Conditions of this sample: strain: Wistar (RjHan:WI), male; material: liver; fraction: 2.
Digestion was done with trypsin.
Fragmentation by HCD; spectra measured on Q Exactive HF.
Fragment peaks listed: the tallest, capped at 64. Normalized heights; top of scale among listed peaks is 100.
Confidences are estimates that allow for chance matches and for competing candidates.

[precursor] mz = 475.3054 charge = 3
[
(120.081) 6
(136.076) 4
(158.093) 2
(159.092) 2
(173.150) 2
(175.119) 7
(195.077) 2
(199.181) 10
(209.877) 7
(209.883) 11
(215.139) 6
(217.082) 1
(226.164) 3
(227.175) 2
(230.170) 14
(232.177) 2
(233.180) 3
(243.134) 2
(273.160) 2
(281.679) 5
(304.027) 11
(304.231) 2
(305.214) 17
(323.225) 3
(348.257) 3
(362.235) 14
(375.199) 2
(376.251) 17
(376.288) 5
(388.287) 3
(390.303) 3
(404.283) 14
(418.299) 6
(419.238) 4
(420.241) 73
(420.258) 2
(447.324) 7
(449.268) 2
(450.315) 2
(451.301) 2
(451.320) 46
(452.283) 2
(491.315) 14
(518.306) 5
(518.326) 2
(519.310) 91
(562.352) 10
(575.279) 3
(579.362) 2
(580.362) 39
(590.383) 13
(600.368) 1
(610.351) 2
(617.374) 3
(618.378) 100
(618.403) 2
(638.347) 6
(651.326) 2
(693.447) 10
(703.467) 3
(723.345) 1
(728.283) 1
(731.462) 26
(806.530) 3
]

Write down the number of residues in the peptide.
It has 7 residues.

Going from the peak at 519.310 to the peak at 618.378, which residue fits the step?
The match is valine (V): gap 99.068, residue mass 99.068.

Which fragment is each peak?
618.378  b3
519.310  b2
420.241  b1
451.320  y1
580.362  y2
731.462  b4
305.214  cleaved tag
491.315  a2
590.383  a3
693.447  y3
562.352  y2-H2O
199.181  internal LL-CO
215.139  internal LE-CO
281.679  y2-H2O++
703.467  a4
806.530  y4
226.164  y1++
243.134  internal LE
227.175  internal LL
600.368  b3-H2O

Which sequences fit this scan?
{"[+304.2071]-DVVLLEK[+304.2071]": "confident"}

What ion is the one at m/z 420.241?
The ion observed at m/z 420.241 is b1. It represents the first residue (D), charge 1+.

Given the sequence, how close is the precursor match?
The calculated m/z comes out at 475.3054, for an error of 0.0 ppm.